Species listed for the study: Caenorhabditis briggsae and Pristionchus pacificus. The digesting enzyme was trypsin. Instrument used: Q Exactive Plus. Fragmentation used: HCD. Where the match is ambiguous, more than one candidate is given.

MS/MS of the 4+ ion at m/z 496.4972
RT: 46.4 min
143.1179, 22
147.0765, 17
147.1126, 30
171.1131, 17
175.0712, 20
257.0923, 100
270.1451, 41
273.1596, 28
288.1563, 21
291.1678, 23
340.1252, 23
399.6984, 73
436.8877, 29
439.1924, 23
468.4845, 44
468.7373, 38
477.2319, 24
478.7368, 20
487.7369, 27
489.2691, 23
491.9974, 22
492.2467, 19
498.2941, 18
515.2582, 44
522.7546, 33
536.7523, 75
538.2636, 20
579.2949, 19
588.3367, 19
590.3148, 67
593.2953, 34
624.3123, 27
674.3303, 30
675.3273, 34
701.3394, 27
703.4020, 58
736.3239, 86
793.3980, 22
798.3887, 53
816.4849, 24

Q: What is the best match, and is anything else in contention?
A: SDHVVHPYHLPWSHSGK
Match confidence: 0.99

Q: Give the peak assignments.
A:
y1: 147.1126
a2: 175.0712
y3-H2O: 273.1596
y3: 291.1678
b3: 340.1252
y7++: 399.6984
y11+++: 436.8877
b4: 439.1924
parent-H2O++++: 491.9974
parent-H2O++++ 13C: 492.2467
y5: 515.2582
b9++: 536.7523
b5: 538.2636
b10++: 593.2953
b6: 675.3273
y6: 701.3394
y7: 798.3887